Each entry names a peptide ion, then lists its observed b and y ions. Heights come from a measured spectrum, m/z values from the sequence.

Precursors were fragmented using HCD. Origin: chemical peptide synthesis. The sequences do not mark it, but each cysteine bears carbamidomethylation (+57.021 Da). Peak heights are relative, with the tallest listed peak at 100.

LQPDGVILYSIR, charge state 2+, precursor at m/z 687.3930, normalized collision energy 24
242.150 = 47 "b2"
375.235 = 2 "y3"
538.298 = 4 "y4"
566.822 = 86 "y10++"
610.320 = 2 "b6"
630.851 = 1 "y11++"
651.382 = 5 "y5"
764.466 = 9 "y6"
920.556 = 5 "y8"
1035.583 = 2 "y9"
1132.636 = 100 "y10"